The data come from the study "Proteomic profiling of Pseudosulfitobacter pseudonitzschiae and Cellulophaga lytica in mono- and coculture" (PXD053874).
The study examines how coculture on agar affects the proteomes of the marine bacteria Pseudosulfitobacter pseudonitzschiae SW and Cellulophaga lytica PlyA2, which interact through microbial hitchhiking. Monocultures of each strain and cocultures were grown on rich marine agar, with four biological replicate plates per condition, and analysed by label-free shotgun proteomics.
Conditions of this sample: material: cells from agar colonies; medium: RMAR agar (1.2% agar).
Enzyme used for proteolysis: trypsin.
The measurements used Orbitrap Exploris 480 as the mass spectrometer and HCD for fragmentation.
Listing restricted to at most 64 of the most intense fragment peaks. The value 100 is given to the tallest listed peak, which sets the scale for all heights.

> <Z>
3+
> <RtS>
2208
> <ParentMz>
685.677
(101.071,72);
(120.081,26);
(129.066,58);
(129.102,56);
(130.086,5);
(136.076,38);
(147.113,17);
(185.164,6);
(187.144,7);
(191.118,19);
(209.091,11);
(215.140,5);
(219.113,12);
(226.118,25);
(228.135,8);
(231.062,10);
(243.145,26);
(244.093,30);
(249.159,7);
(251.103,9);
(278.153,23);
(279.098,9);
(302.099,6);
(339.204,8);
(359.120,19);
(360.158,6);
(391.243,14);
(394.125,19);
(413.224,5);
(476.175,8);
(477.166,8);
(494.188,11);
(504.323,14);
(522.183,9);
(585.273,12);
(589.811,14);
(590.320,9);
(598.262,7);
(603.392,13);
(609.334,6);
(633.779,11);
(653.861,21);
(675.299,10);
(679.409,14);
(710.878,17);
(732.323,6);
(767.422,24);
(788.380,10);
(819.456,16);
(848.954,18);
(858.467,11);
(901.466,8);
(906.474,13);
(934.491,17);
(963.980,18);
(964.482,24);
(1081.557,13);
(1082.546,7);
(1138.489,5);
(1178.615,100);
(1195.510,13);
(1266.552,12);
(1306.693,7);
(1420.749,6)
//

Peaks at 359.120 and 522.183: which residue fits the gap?
The residue matching the gap of 163.063 is tyrosine (Y), residue mass 163.063.

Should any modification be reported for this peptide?
No, none to report.

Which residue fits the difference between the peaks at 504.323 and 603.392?
The spacing comes out at 99.069. That corresponds to valine (V), residue mass 99.068.

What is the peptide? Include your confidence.
GADDYLNKPFDSEVLLMK
Match confidence: 99%

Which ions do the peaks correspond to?
1178.615 [y10]; 101.071 [a2]; 129.066 [b2]; 129.102 [y1-H2O]; 136.076 [immonium Y]; 244.093 [b3]; 243.145 [internal-NK]; 120.081 [immonium F]; 964.482 [y16^2+ isotope]; 767.422 [y13^2+]; 278.153 [y2]; 653.861 [y11^2+]; 359.120 [b4]; 394.125 [internal-DDY]; 848.954 [y14^2+]; 963.980 [y16^2+]; 934.491 [y8]; 710.878 [y12^2+]; 147.113 [y1]; 504.323 [y4]; 589.811 [y10^2+]; 603.392 [y5]; 906.474 [y15^2+]; 1081.557 [y9]; 494.188 [a5]; 675.299 [internal-PFDSEV]; 231.062 [internal-DD]; 522.183 [b5]; 279.098 [internal-DY]; 251.103 [internal-DY-CO]; 228.135 [internal-LN]; 1420.749 [y12]; 302.099 [internal-ADD]; 360.158 [internal-PFD]; 130.086 [y1-NH3]

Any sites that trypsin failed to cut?
Count: 0.

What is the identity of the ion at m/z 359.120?
m/z 359.120 represents b4, namely the first 4 residues (GADD), charge 1+.

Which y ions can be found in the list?
y1, y2, y4, y5, y8, y9, y10, y11, y12, y13, y14, y15 and y16.